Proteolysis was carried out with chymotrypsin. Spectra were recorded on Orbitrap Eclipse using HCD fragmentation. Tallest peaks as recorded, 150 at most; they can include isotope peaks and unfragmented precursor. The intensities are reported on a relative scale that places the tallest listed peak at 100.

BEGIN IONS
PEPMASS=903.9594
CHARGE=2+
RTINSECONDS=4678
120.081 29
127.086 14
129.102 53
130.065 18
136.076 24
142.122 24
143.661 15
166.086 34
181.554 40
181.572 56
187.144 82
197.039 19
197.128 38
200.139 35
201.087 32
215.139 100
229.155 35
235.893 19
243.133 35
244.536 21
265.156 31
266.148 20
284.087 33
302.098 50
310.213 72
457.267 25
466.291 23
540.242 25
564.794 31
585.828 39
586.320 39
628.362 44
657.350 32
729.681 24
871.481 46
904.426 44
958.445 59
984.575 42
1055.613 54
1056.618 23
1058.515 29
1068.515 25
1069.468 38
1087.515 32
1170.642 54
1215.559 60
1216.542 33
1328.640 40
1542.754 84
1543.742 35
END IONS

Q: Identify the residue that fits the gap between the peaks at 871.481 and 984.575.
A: For a gap of 113.094, the match is leucine or isoleucine (L/I), with residue mass 113.084.

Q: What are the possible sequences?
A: ITLEQGKTLADAEGDVF - 99%

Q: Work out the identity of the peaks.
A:
- 215.139: b2+
- 1542.754: b15+
- 187.144: a2+
- 310.213: b3-H2O+
- 1170.642: b11+
- 1055.613: b10+
- 302.098: int. EGD
- 871.481: b8+
- 984.575: b9+
- 585.828: b11++
- 197.128: b2-H2O+
- 243.133: int. LE
- 166.086: y1+
- 284.087: int. EGD-H2O
- 201.087: int. AE
- 265.156: y2+
- 120.081: Imm-F
- 457.267: b4+
- 1056.618: b10+ M+1

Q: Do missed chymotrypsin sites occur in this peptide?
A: 2, on the C-terminal side of L3 and L9.

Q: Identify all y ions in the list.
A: y1 and y2.

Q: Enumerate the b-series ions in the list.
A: b2, b4, b8, b9, b10, b11 and b15.

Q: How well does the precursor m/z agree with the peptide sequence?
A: The m/z calculates to 903.9596, so the error is -0.3 ppm.